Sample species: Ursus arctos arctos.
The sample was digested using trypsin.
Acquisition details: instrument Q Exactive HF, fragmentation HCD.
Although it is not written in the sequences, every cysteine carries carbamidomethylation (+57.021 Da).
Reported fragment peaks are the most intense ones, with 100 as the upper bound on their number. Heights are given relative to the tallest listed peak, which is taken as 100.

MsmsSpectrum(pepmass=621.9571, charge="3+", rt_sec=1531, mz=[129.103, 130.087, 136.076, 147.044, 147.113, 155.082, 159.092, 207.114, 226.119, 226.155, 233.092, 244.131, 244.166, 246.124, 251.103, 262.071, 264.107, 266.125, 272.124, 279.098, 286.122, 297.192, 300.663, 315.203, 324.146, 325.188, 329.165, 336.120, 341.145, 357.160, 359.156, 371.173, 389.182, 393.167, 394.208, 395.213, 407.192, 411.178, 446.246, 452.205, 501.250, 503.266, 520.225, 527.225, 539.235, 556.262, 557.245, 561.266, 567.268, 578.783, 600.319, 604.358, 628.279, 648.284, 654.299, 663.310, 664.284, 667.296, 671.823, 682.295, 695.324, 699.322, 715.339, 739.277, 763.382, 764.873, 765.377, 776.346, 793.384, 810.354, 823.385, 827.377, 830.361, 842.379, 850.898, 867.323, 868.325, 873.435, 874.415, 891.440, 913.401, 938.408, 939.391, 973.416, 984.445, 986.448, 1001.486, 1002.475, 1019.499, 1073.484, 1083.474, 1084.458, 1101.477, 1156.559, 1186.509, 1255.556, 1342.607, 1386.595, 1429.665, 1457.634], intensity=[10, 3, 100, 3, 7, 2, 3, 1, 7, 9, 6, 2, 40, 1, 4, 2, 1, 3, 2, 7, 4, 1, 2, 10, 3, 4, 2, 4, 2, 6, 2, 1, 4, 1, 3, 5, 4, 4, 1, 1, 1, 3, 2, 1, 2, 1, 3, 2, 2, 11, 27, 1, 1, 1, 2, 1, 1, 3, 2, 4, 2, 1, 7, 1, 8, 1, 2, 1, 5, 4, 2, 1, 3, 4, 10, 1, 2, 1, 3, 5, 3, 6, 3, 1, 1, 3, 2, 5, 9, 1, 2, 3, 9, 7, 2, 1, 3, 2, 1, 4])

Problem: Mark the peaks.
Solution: 147.113 (y1) | 244.166 (y2) | 315.203 (y3) | 446.246 (y4) | 503.266 (y5) | 600.319 (y6) | 300.663 (y6++) | 763.382 (y7) | 891.440 (y8) | 1019.499 (y9) | 1156.559 (y10) | 578.783 (y10++) | 671.823 (y11++) | 1429.665 (y12) | 715.339 (y12++) | 764.873 (y13++) | 793.384 (y14++) | 850.898 (y15++) | 279.098 (b2) | 336.120 (b3) | 973.416 (b8) | 1101.477 (b9) | 129.103 (y1-H2O) | 130.087 (y1-NH3) | 226.155 (y2-H2O) | 297.192 (y3-H2O) | 874.415 (y8-NH3) | 1002.475 (y9-NH3) | 663.310 (y11-NH3++) | 842.379 (y15-NH3++) | 262.071 (b2-NH3) | 1083.474 (b9-H2O) | 1084.458 (b9-NH3) | 251.103 (a2) | 1073.484 (a9) | 155.082 (PG internal) | 226.119 (GVS-H2O internal) | 244.131 (GVS internal) | 266.125 (HQ internal) | 272.124 (N(+0.98)GV internal) | 286.122 (PGM internal) | 324.146 (WH internal) | 357.160 (PGMA internal) | 359.156 (N(+0.98)GVS internal) | 389.182 (QYP internal) | 393.167 (SWH-H2O internal) | 411.178 (SWH internal) | 452.205 (WHQ internal) | 539.235 (SWHQ internal) | 557.245 (HQQY internal) | 136.076 (Y immonium) | 159.092 (W immonium) | 765.377 (y13++ iso1)

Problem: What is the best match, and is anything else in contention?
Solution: YN(+0.98)GVSWHQQYPGMAPK
Certainty: 99%